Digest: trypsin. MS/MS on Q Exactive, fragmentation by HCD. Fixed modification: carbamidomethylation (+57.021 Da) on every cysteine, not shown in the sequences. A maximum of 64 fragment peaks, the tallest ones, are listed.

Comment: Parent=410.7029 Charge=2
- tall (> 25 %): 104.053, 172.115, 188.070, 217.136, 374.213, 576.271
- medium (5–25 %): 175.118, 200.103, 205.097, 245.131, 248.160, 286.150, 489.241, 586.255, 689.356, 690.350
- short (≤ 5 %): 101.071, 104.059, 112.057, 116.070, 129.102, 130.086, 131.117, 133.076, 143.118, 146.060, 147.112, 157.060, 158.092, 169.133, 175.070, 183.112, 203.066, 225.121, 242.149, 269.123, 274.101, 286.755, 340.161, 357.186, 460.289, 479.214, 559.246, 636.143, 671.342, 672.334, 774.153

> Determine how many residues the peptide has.
7 residues in total.

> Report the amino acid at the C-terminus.
Arginine, written R.

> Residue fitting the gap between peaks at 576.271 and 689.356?
The gap comes to 113.085. The residue that fits is leucine or isoleucine (L/I), residue mass 113.084.

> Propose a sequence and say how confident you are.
{"MLSDAQR": "almost certain, 99%"}

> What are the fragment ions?
217.136 a(2)
576.271 y(5)
374.213 y(3)
104.053 immonium M
689.356 y(6)
175.118 y(1)
489.241 y(4)
245.131 b(2)
286.150 y(2)-NH3
200.103 int(AQ)
158.092 y(1)-NH3
357.186 y(3)-NH3
203.066 int(SD)
671.342 y(6)-H2O
672.334 y(6)-NH3
559.246 y(5)-NH3
274.101 int(SDA)
175.070 int(SD-CO)
101.071 immonium Q

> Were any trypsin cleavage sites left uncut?
Zero missed sites.

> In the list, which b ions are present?
b2.

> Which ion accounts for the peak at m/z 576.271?
For m/z 576.271, the assignment is y(5): the last 5 residues (SDAQR), charge 1+.

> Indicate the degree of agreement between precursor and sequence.
Against the calculated m/z of 410.7027, the error is +0.4 ppm.